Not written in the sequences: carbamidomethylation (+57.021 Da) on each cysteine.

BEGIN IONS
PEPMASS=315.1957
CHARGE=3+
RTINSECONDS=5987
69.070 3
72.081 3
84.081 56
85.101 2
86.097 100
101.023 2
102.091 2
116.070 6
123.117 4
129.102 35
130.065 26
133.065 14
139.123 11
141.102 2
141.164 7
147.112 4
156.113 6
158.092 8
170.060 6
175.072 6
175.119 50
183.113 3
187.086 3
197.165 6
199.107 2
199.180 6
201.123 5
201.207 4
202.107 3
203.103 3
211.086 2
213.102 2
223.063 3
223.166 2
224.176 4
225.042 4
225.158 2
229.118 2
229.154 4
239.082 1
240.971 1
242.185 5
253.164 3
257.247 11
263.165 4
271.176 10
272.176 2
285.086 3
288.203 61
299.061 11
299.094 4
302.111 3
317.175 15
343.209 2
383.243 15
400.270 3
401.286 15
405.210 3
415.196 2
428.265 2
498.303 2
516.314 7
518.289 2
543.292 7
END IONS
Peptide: KLWDLLR (0.99)
Molecular formula: C45H74N12O10 | Calculated monoisotopic mass: 942.5651 Da | Intensity explained: 56% | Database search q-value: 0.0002
What each peak is: 84.081 -> immonium K-NH3, 86.097 -> immonium L/I, 158.092 -> y1-NH3, 175.119 -> y1, 201.123 -> int. DL-CO, 224.176 -> b2-H2O, 225.158 -> b2-NH3, 229.118 -> int. DL, 242.185 -> b2, 271.176 -> y2-NH3, 288.203 -> y2, 302.111 -> int. WD, 400.270 -> a3, 401.286 -> y3, 415.196 -> int. LWD, 428.265 -> b3, 498.303 -> y4-H2O, 516.314 -> y4, 543.292 -> b4

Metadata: Sampled organism(s): Schistosoma mansoni. Sample conditions: material: male posterior third (back end); time: adult, 45 days after mouse infection; sex: male. The proteins had been digested by trypsin.